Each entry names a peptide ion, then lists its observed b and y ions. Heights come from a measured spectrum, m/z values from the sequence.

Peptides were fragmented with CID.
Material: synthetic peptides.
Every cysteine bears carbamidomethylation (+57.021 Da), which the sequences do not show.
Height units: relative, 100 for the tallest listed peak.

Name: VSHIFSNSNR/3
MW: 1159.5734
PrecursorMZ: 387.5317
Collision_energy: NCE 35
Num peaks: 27
145.085 1 y2^2
175.119 4 y1
187.108 2 b2
188.601 2 y3^2
219.129 1 b4^2
245.622 3 y4^2
289.138 13 y5^2
289.162 13 y2
292.663 8 b5^2
324.167 3 b3
336.179 7 b6^2
362.672 5 y6^2
376.194 100 y3
393.201 1 b7^2
419.214 2 y7^2
437.251 6 b4
487.744 2 y8^2
490.237 13 y4
493.738 1 b9^2
531.260 22 y9^2
577.269 8 y5
584.319 7 b5
671.351 4 b6
724.337 1 y6
785.394 1 b7
837.421 1 y7
872.426 1 b8

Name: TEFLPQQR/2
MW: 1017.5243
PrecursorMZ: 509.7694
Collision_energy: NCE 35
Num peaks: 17
175.119 2 y1
231.098 34 b2
264.648 2 y4^2
303.178 2 y2
321.190 1 y5^2
378.166 35 b3
394.724 24 y6^2
431.236 2 y3
459.246 2 y7^2
491.250 56 b4
528.289 100 y4
588.303 1 b5
641.373 31 y5
716.361 2 b6
788.441 81 y6
844.420 2 b7
917.484 1 y7

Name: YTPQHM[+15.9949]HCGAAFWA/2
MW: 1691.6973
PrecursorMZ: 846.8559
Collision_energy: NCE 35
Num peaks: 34
265.118 1 b2
276.134 3 y2
362.171 1 b3
423.203 3 y3
456.195 1 b7^2
460.198 1 y8^2
490.230 1 b4
494.240 2 y4
533.715 2 y9^2
536.210 1 b8^2
564.721 1 b9^2
600.240 4 b10^2
602.245 1 y10^2
622.298 4 y6
627.289 9 b5
635.758 18 b11^2
666.274 1 y11^2
709.292 60 b12^2
714.800 100 y12^2
765.324 4 y13^2
774.324 3 b6
782.329 7 y7
802.332 89 b13^2
911.383 7 b7
919.388 4 y8
1066.423 7 y9
1071.413 5 b8
1128.435 2 b9
1199.472 10 b10
1203.482 9 y10
1270.509 13 b11
1331.541 1 y11
1417.578 11 b12
1428.594 5 y12

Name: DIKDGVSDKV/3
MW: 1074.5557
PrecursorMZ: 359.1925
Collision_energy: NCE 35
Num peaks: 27
118.086 1 y1
179.110 1 b3^2
181.108 1 y3^2
224.624 33 y4^2
229.118 16 b2
236.624 1 b4^2
246.181 2 y2
265.134 1 b5^2
274.158 2 y5^2
302.669 1 y6^2
314.669 30 b6^2
357.213 1 b3
360.182 1 y7^2
361.208 1 y3
415.698 4 b8^2
424.230 73 y8^2
448.240 100 y4
472.240 2 b4
479.746 5 b9^2
480.772 2 y9^2
529.262 10 b5
547.309 1 y5
604.330 1 y6
628.330 10 b6
715.362 1 b7
719.357 1 y7
830.389 1 b8